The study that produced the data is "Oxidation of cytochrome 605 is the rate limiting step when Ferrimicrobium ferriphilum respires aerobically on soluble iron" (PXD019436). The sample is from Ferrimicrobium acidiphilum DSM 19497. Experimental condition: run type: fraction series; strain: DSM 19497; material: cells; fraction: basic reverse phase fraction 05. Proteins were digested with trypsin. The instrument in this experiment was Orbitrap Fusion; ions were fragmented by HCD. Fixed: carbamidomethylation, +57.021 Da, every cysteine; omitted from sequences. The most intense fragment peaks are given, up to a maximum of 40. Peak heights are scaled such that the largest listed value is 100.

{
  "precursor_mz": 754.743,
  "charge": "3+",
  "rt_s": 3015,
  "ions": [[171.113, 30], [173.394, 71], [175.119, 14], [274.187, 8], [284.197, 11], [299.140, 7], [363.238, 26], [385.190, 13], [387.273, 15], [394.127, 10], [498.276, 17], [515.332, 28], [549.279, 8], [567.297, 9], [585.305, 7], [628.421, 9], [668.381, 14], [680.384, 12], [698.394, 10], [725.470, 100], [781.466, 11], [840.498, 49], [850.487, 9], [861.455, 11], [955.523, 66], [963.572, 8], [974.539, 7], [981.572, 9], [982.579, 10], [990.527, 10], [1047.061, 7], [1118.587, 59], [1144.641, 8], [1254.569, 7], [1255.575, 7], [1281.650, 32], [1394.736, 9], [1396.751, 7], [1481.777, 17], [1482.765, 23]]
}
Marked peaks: b2+ = 171.11; y1+ = 175.12; y2+ = 274.19; b3+ = 284.20; y6++ = 363.24; int(PTW) = 385.19; y3+ = 387.27; int(YDD) = 394.13; int(LPTW) = 498.28; y4+ = 515.33; int(PTWIS) = 585.31; y5+ = 628.42; b6+ = 668.38; int(PTWISL) = 698.39; y6+ = 725.47; b7+ = 781.47; y7+ = 840.50; b8-H2O+ = 850.49; y8+ = 955.52; b9-H2O+ = 963.57; b9+ = 981.57; b9+ isotope = 982.58; y9+ = 1118.59; b10+ = 1144.64; y10+ = 1281.65; y11+ = 1394.74; y12+ = 1481.78
Peptide: AVLPTWISLYYDDPIQIVR
Confidence in the match: firm, 99%
Modified residues: none; Formula: C108H164N24O29; Cleavages seen: 15 of 18; Precursor neutral mass: 2261.207 Da